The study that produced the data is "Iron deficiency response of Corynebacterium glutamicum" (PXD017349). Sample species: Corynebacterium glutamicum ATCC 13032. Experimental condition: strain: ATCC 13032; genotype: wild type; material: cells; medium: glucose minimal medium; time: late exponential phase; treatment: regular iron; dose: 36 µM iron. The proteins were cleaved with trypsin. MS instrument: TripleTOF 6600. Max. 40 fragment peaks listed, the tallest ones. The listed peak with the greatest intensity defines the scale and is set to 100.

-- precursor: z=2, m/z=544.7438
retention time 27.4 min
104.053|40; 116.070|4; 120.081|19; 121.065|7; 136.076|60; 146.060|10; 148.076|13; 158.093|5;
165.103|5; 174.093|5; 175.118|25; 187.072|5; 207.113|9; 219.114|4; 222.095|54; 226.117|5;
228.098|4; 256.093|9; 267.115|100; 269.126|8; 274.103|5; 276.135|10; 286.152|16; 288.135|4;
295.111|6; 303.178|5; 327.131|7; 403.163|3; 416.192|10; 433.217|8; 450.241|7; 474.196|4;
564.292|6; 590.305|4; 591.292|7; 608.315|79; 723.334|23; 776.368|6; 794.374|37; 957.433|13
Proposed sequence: MYADGTFQR
Assignment confidence: 99%
Formula: C47H69N13O15S | Monoisotopic mass: 1087.4757 Da | Mass error: -2.4 ppm | Matched intensity: 74% | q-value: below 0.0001 | Protein match: Glutamate-binding protein GluB (gluB, P48242) | Species: Corynebacterium glutamicum | Precursor neutral mass: 1087.473 Da | Residues the ladder does not order: G5-T6
Annotation:
imm(M) 104.05
imm(F) 120.08
imm(Y) 136.08
y1-17 158.09
y1 175.12
int AD 187.07
int DGT-18 256.09
a2 267.12
int DGT 274.10
y2-17 286.15
b2 295.11
y2 303.18
y3-17 433.22
y3 450.24
y5-18 590.31
y5-17 591.29
y5 608.32
y6 723.33
y7-18 776.37
y7 794.37
y8 957.43